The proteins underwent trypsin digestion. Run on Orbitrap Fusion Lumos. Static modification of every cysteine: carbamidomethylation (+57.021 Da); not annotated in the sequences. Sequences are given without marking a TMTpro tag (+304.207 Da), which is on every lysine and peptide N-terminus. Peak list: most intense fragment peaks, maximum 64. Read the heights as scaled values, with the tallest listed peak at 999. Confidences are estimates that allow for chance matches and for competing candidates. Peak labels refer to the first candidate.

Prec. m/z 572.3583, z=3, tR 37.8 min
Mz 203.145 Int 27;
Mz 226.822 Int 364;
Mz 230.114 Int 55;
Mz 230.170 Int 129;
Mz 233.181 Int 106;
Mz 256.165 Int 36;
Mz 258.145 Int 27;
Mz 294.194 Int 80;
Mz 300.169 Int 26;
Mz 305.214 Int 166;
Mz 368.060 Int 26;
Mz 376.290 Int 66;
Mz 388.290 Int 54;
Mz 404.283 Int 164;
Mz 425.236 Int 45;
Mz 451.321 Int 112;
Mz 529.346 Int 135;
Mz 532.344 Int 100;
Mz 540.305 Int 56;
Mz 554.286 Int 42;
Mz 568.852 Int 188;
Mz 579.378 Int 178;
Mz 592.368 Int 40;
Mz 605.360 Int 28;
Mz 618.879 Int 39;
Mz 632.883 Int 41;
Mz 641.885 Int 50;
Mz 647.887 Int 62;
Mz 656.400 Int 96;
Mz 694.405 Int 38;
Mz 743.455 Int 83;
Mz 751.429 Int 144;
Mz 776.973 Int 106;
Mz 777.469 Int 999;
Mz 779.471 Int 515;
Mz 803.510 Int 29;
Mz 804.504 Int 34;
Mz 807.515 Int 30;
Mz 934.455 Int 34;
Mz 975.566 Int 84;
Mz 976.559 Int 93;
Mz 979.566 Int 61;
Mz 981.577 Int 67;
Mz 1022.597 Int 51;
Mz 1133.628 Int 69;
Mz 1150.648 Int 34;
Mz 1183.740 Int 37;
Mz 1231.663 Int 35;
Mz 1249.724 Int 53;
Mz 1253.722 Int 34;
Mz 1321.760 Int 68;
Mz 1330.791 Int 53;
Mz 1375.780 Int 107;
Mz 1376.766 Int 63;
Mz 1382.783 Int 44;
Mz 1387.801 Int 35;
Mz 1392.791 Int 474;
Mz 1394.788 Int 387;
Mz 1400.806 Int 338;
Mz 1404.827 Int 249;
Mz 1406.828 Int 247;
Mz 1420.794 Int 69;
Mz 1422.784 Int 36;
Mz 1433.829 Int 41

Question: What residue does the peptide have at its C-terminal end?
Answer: That is lysine (K).

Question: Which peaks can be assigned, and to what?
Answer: 451.321 y1, 579.378 y2, 694.405 y3, 751.429 y4, 1183.740 y5, 592.368 y5^2, 656.400 y6^2, 404.283 b1, 532.344 b2, 568.852 b5^2, 632.883 b6^2, 647.887 y6-17^2, 376.290 a1, 305.214 cleaved tag

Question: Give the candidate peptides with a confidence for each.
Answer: VQKGDQK
Assignment confidence: very high
Close rivals: none

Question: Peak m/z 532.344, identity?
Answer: m/z 532.344 is due to b2, that is, the first 2 residues (VQ), charge 1+.